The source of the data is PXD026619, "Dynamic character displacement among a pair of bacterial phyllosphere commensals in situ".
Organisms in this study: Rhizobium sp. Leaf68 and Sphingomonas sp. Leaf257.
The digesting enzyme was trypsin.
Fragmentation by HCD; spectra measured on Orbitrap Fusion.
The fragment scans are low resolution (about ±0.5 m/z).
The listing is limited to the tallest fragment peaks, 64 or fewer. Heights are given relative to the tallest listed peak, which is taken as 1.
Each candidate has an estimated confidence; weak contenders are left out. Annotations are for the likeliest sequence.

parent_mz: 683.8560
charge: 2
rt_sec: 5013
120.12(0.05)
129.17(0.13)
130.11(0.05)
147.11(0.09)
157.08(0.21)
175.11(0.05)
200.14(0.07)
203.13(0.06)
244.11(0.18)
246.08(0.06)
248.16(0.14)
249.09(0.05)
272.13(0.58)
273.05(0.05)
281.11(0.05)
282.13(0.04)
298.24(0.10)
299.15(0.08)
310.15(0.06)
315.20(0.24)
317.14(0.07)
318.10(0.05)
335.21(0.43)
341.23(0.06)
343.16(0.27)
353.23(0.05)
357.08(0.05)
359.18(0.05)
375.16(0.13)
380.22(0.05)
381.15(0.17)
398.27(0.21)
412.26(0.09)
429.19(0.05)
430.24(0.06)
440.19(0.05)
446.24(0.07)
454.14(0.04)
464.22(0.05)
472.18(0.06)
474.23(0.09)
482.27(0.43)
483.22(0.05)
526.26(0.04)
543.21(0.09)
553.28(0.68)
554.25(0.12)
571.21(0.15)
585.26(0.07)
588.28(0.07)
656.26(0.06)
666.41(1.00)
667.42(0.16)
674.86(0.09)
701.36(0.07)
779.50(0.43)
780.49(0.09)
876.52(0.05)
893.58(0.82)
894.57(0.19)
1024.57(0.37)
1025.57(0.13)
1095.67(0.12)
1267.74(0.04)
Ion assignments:
147.11 y1
248.16 y2
335.21 y3
482.27 y4
553.28 y5
666.41 y6
779.50 y7
893.58 y8
1024.57 y9
1095.67 y10
1267.74 y12
157.08 b2
272.13 b3
343.16 b4
474.23 b5
588.28 b6
701.36 b7
317.14 y3-H2O
464.22 y4-H2O
876.52 y8-NH3
571.21 b6-NH3
244.11 a3
315.20 a4
446.24 a5
129.17 a2 or y1-H2O
674.86 precursor-H2O^2
120.12 imm F
483.22 y4 13C
554.25 y5 13C
667.42 y6 13C
780.49 y7 13C
894.57 y8 13C
1025.57 y9 13C
Call: VGDAMNILAFSTK
Estimated probability: 0.99
Modified residues: none
Calculated mass: 1365.6962 Da
Protein match: Large ribosomal subunit protein uL22 (rplV, A0ABU5LV94)
Location: 41-53
Order not fixed by the main ion series: none